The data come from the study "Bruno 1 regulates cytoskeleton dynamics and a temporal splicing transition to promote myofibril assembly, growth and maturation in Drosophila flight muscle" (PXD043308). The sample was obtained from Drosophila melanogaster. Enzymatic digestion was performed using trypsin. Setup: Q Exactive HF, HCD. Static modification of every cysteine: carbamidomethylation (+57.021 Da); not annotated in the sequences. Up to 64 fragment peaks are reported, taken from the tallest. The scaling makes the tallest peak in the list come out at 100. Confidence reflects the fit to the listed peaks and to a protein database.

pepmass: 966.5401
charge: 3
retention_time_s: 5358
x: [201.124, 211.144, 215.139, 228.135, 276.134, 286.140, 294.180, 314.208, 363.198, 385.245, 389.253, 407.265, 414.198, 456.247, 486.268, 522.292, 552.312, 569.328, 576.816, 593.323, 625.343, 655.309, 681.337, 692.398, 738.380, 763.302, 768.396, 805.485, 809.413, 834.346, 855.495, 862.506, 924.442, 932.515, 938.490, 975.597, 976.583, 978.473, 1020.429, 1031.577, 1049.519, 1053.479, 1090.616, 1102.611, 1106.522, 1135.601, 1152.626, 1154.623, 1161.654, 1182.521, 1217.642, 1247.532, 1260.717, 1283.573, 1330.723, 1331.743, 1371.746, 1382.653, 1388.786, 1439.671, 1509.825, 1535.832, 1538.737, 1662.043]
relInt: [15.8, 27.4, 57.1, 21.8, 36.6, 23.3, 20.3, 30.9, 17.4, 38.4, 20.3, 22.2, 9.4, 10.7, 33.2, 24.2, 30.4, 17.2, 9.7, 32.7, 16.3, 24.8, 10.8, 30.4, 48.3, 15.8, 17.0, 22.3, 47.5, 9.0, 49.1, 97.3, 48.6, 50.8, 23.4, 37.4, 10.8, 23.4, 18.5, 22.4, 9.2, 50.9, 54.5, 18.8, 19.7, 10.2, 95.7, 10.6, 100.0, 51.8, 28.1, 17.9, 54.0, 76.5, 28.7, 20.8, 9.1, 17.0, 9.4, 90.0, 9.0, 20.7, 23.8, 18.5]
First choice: TIVAINKDPEAPIFQVADIGIVADLFK
Confidence: 99%
Could also be: none
Formula: C135H217N31O39
Mass error: +1.2 ppm
Intensity explained: 51%
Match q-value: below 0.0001
Protein: LD07532p (wal, Q7KLW5)
Location: 305-331
Ions assigned:
1161.654: y11
862.506: y8
1152.626: b11
215.139: b2
1090.616: y10
1260.717: y12
855.495: b8
385.245: b4
975.597: y9
276.134: int FQ
486.268: int PIFQ
593.323: y5
314.208: b3
692.398: y6
211.144: int PI
522.292: y4
286.140: int VAD
805.485: y7
407.265: y3
228.135: int IN
1535.832: y14
294.180: y2
625.343: b12^2
1135.601: b11-NH3
576.816: b11^2
1388.786: y13
414.198: int QVAD
1371.746: y13-NH3
1509.825: b14
Probable co-eluting peptide: MSMQDGIAWLNLVGVTEEDAGEYTLR (3+, m/z 966.79): y3 389.253, y4 552.312, y6 738.380, y7 809.413, b8 834.346, y8 924.442, b9 1020.429, y9 1053.479, y10 1182.521, y11 1283.573, y12 1382.653, y13 1439.671, y14 1538.737